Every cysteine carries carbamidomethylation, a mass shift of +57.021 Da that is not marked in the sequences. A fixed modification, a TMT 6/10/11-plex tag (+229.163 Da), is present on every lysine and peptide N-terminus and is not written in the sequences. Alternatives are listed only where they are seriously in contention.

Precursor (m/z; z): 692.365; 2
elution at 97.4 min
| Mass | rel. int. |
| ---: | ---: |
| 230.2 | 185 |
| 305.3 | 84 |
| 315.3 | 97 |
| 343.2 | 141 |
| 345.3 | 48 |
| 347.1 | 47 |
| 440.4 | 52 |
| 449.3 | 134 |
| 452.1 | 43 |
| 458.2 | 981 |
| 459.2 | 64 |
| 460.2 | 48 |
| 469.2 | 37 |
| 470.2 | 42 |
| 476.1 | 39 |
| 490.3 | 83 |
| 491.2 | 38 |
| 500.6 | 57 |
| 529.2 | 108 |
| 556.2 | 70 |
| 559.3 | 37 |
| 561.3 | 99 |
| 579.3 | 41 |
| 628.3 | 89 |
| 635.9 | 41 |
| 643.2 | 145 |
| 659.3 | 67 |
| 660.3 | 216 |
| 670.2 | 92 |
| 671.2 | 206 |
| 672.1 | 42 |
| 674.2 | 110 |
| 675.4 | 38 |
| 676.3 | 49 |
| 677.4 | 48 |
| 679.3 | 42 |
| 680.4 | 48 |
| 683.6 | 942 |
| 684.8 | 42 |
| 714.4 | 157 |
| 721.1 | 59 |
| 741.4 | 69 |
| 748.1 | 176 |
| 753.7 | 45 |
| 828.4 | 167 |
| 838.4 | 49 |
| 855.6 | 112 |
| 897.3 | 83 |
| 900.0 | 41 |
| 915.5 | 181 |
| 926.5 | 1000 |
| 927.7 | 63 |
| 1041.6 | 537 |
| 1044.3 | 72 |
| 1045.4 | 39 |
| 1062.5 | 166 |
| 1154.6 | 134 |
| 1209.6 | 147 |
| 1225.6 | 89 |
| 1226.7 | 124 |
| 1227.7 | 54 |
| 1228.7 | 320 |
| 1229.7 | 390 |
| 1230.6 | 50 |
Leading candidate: IDANANSFFR 0.99
PTMs: only the fixed ones
Calculated monoisotopic mass: 1382.7146 Da
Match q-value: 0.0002
Protein match: U3 small nucleolar RNA-associated protein 12 (PAPYR_6107, A0ABQ8UIC0)
Taxon: Paratrimastix pyriformis
Measured neutral mass: 1382.715 Da
Residues whose order the peaks leave open: none
Fragment ions: y3 = 469.2, y4 = 556.2, y5 = 670.2, y6 = 741.4, y7 = 855.6, y8 = 926.5, y9 = 1041.6, b1 = 343.2, b2 = 458.2, b3 = 529.2, b4 = 643.2, b5 = 714.4, b6 = 828.4, b7 = 915.5, b8 = 1062.5, b9 = 1209.6, y3-NH3 = 452.1, y7-NH3 = 838.4, a1 = 315.3, precursor-H2O 2+ = 683.6, b2 isotope = 459.2

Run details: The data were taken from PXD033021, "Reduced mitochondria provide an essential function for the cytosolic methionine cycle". Sample organism: Paratrimastix pyriformis. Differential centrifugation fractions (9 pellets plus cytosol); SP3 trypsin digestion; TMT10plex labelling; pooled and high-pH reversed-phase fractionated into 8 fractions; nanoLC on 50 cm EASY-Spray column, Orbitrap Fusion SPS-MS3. Digest: trypsin. MS instrument: Orbitrap Fusion | fragmentation: CID. Fragment m/z values are accurate only to about 0.5.